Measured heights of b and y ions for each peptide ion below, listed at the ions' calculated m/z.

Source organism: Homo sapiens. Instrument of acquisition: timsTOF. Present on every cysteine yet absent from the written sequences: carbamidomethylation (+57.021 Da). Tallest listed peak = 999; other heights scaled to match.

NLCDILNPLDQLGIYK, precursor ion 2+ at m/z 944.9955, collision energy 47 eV
388.165	603	b(3)
503.192	509	b(4)
616.276	999	b(5)
836.451	462	y(7)
1160.631	584	y(10)
1273.715	283	y(11)

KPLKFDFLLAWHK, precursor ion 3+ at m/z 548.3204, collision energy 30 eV
284.172	999	y(2)
339.239	554	b(3)
470.251	636	y(3)
541.288	844	y(4)
654.372	581	y(5)
729.429	390	b(6)
757.930	790	y(12) 2+
767.456	445	y(6)
876.498	381	b(7)
989.582	554	b(8)

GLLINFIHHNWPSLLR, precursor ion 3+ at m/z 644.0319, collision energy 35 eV
284.197	121	b(3)
288.203	208	y(2)
488.319	711	y(4)
511.780	280	y(8) 2+
580.310	492	y(9) 2+
580.322	337	b(10) 2+
585.372	704	y(5)
636.852	360	y(10) 2+
658.392	182	b(6)
673.362	148	b(11) 2+
710.386	242	y(11) 2+
767.407	999	y(12) 2+
771.451	208	y(6)
771.476	182	b(7)
823.949	772	y(13) 2+
880.491	802	y(14) 2+
885.494	454	y(7)
908.535	178	b(8)
1022.553	329	y(8)
1045.594	140	b(9)
1159.612	212	y(9)
1159.637	42	b(10)

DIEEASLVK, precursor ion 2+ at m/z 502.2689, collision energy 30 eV
229.118	518	b(2)
246.181	416	y(2)
359.265	613	y(3)
446.297	351	y(4)
517.334	446	y(5)
646.377	523	y(6)
775.420	999	y(7)
888.504	54	y(8)

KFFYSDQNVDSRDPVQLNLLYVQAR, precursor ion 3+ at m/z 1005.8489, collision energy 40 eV
473.283	457	y(4)
636.346	767	y(5)
707.414	324	y(12) 2+
749.430	211	y(6)
788.361	999	b(6)
886.494	830	y(15) 2+
916.420	612	b(7)
1020.495	971	b(17) 2+
1050.563	324	y(18) 2+
1114.593	485	y(19) 2+
1134.058	281	b(19) 2+
1172.106	549	y(20) 2+
1215.622	528	y(21) 2+
1297.154	63	y(22) 2+
1370.688	359	y(23) 2+
1413.821	63	y(12)

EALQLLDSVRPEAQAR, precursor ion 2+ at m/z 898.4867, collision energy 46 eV
374.215	603	y(3)
442.230	980	b(4)
445.252	923	y(4)
555.314	999	b(5)
671.347	368	y(6)
783.425	688	b(7)
1128.576	339	y(10)

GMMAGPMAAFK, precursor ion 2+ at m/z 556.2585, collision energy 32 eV
294.181	170	y(2)
320.110	210	b(3)
365.218	226	y(3)
436.255	256	y(4)
567.296	237	y(5)
664.349	224	y(6)
721.370	999	y(7)
792.407	245	y(8)
923.448	224	y(9)
965.404	65	b(10)

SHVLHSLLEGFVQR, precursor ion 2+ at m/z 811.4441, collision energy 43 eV
324.167	999	b(3)
437.251	839	b(4)
574.310	900	b(5)
606.336	950	y(5)
774.426	419	b(7)
848.462	222	y(7)
1048.579	851	y(9)
1185.637	629	y(10)
1298.722	271	y(11)

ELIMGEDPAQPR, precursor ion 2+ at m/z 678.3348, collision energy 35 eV
356.218	999	b(3)
471.267	836	y(4)
568.320	817	y(5)
788.349	442	b(7)
869.411	720	y(8)
956.439	86	b(9)
1000.452	836	y(9)
1113.536	461	y(10)

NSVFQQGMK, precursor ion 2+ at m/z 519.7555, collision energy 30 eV
202.082	442	b(2)
301.151	217	b(3)
335.175	385	y(3)
448.219	340	b(4)
463.233	348	y(4)
576.278	201	b(5)
591.292	647	y(5)
704.336	151	b(6)
738.360	999	y(6)
837.429	921	y(7)
892.398	143	b(8)
924.461	250	y(8)

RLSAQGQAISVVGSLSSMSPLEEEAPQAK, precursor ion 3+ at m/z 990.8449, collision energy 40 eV
406.722	616	b(8) 2+
428.262	609	b(4)
443.261	999	y(4)
463.264	554	b(9) 2+
514.298	452	y(5)
556.285	513	y(10) 2+
556.315	671	b(11) 2+
599.801	472	y(11) 2+
605.849	445	b(12) 2+
613.342	205	b(6)
634.359	527	b(13) 2+
643.341	390	y(6)
677.875	465	b(14) 2+
734.418	486	b(15) 2+
741.400	445	b(7)
752.353	630	y(14) 2+
772.384	561	y(7)
777.934	287	b(16) 2+
812.437	630	b(8)
852.411	554	y(16) 2+
880.922	363	y(17) 2+
886.970	445	b(18) 2+
925.521	410	b(9)
930.486	520	b(19) 2+
1012.553	424	b(10)
1080.049	164	y(21) 2+
1100.076	178	b(22) 2+
1111.563	390	y(10)
1111.622	144	b(11)
1198.595	171	y(11)
1210.690	274	b(12)
1264.637	753	b(25) 2+
1503.700	500	y(14)